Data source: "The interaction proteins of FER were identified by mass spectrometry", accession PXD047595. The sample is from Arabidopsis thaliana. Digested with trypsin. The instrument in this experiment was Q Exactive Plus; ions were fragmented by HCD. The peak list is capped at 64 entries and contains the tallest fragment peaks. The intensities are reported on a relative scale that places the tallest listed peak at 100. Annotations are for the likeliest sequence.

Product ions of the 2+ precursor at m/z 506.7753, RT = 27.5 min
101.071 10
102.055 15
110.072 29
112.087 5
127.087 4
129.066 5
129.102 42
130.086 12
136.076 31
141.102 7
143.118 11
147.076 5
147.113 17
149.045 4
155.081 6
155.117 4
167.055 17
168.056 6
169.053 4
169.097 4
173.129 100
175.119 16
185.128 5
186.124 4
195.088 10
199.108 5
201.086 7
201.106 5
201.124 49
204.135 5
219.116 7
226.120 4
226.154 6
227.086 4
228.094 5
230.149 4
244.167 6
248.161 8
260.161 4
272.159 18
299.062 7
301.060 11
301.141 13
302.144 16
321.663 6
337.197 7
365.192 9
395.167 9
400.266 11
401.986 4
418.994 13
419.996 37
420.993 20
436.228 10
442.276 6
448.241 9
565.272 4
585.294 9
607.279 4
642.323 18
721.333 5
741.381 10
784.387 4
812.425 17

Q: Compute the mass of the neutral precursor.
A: Computed: 1011.536 Da. Method: (m/z − 1.00728) × 2.

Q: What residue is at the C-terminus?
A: Lysine [K].

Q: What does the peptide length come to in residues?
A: 10 residues in total.

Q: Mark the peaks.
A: 147.11 (y1), 248.16 (y2), 448.24 (y4), 585.29 (y5), 642.32 (y6), 321.66 (y6^2+), 741.38 (y7), 812.43 (y8), 201.12 (b2), 272.16 (b3), 129.10 (y1-18), 130.09 (y1-17), 230.15 (y2-18), 173.13 (a2), 244.17 (a3), 185.13 (internal-LA), 195.09 (internal-GH), 201.09 (internal-AE), 365.19 (internal-AVGH), 395.17 (internal-GHAE), 102.06 (imm(E)), 110.07 (imm(H))

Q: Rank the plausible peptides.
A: SLAVGHAETK [99%]

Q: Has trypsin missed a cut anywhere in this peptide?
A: None.

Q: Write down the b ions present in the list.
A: b2 and b3.

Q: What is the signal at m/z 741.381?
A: m/z 741.381 = y7; the last 7 residues (VGHAETK), charge 1+.